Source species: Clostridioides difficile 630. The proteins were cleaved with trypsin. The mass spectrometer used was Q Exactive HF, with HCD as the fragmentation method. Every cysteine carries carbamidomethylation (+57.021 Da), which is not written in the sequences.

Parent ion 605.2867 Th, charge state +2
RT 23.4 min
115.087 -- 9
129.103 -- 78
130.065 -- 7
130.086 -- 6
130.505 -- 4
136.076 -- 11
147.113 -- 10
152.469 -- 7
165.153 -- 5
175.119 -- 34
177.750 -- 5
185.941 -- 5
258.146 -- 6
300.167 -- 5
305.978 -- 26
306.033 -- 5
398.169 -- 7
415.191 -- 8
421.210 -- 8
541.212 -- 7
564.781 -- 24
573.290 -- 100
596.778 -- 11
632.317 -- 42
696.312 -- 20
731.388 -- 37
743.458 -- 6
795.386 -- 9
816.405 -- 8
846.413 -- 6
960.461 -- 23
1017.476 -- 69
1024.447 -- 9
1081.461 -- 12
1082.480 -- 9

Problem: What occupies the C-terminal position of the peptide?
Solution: That is arginine (R).

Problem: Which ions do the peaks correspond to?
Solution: 175.12 = y_1 | 300.17 = b_3 | 398.17 = b_4-NH3 | 415.19 = b_4 | 573.29 = prec-CH4SO 2+ | 596.78 = prec-NH3 2+ | 632.32 = y_5-CH4SO | 696.31 = y_5 | 795.39 = y_6 | 846.41 = y_7-CH4SO | 1017.48 = y_9-CH4SO | 1024.45 = y_8 | 1081.46 = y_9

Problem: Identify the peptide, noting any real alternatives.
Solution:
  KGNDVSM(ox)WTR (98%)

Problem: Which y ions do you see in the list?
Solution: y1, y5, y6, y8 and y9.

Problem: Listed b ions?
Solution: b3 and b4.